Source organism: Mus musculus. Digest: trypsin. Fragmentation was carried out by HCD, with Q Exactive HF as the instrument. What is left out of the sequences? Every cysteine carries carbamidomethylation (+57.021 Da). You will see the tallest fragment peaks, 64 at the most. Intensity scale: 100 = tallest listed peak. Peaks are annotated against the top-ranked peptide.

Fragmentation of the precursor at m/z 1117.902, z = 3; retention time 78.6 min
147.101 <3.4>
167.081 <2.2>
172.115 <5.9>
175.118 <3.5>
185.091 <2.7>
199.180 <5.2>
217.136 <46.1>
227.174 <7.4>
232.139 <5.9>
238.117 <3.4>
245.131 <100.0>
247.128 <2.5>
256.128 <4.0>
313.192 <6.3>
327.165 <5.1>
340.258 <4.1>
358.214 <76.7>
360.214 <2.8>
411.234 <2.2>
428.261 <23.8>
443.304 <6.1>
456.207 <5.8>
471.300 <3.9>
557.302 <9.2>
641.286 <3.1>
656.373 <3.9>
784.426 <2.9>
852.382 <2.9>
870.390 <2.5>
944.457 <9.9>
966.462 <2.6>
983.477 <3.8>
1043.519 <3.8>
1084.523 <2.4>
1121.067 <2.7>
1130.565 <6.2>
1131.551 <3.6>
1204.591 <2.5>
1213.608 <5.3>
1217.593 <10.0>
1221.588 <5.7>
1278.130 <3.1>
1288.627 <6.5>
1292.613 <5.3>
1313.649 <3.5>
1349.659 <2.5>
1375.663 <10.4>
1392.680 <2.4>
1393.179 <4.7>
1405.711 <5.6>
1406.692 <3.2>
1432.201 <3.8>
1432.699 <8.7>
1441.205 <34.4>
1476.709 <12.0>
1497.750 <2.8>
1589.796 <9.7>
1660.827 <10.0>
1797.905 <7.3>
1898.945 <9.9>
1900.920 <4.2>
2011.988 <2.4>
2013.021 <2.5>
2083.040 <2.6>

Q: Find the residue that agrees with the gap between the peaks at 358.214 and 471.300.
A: With a residue mass of 113.084, leucine or isoleucine (L/I) matches the gap of 113.086.

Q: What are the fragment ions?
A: y1 = 175.118, y2 = 232.139, y4 = 428.261, y5 = 557.302, y6 = 656.373, y7 = 784.426, y8 = 944.457, y9 = 1043.519, y10 = 1130.565, y11 = 1217.593, y12 = 1288.627, y13 = 1375.663, y14 = 1476.709, y15 = 1589.796, y16 = 1660.827, y17 = 1797.905, y18 = 1898.945, y20 = 2083.040, y22++ = 1121.067, y24++ = 1213.608, y25++ = 1278.130, y26++ = 1313.649, y28++ = 1392.680, y29++ = 1441.205, y30++ = 1497.750, b2 = 245.131, b3 = 358.214, b4 = 471.300, y4-NH3 = 411.234, y24-H2O++ = 1204.591, y29-H2O++ = 1432.201, y29-NH3++ = 1432.699, a2 = 217.136, a4 = 443.304, PS-H2O internal = 167.081, PS internal = 185.091, LL-CO internal = 199.180, LL internal = 227.174, PSA-H2O internal = 238.117, PSA internal = 256.128, PSAA internal = 327.165, LLL internal = 340.258, PSAAE internal = 456.207, y28++ 13C = 1393.179

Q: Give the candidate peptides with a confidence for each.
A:
* MLLLPSAAEGQGTAITHALTSASSVCQVEPVGR (confident, 99%)

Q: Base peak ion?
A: Assignment for m/z 245.131: b2, i.e. the first 2 residues (ML), charge 1+.

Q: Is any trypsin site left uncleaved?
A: None present.

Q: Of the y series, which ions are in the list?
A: y1, y2, y4, y5, y6, y7, y8, y9, y10, y11, y12, y13, y14, y15, y16, y17, y18, y20, y22, y24, y25, y26, y28, y29 and y30.

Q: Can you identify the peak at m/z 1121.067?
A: The ion at m/z 1121.067 is y22++, corresponding to the last 22 residues (GTAITHALTSASSVCQVEPVGR), charge 2+.